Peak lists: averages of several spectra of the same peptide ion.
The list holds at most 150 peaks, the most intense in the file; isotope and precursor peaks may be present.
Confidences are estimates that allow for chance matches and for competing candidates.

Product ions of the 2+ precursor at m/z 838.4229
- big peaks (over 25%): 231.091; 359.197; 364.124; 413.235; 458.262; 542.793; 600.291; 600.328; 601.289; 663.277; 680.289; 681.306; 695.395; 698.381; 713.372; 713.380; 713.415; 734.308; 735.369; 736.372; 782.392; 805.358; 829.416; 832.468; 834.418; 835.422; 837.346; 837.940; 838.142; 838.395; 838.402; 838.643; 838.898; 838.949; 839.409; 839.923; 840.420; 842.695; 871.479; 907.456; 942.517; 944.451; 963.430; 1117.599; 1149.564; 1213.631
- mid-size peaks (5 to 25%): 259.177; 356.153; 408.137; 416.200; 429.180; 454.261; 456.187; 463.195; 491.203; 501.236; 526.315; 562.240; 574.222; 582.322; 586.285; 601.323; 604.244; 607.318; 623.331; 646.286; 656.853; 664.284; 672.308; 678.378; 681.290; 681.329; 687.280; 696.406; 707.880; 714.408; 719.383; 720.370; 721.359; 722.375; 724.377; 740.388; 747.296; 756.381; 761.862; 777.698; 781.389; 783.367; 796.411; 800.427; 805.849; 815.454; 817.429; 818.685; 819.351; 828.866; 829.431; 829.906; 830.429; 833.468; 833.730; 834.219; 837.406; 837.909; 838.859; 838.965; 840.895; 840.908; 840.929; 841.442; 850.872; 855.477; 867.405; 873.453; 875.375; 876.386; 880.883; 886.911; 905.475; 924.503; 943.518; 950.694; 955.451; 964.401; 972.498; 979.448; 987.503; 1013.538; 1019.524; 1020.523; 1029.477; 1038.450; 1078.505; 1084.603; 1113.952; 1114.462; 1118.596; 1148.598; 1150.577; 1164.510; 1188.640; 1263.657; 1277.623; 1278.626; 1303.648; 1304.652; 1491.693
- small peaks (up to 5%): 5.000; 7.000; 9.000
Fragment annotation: y6 = 663.277 | y7 = 734.308 | b7 = 713.415 | b9 = 871.479 | y3 = 364.124 | b6 = 600.328 | b7-H2O = 695.395 | y10 = 963.430 | y8 = 805.358 | b10 = 942.517 | parent-H2O(2+) = 829.416 | b13 = 1213.631 | b10-H2O = 924.503 | b7 M+1 = 714.408 | b6-H2O = 582.322 | b7-H2O M+1 = 696.406 | y6 M+1 = 664.284 | y4 = 463.195 | b11 = 1013.538 | b6 M+1 = 601.323 | b10 M+1 = 943.518 | y9 = 876.386 | b12 = 1084.603 | parent-NH3(2+) = 829.906 | y5-H2O = 574.222 | b8 = 800.427
Candidate peptides:
1. IQSASLISAAAAEVTED (prob. 0.99)
Calculated monoisotopic mass: 1674.8312 Da | Intensity explained: 18%

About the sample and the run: Sample from Zea mays. For these spectra the fragmentation method was CID.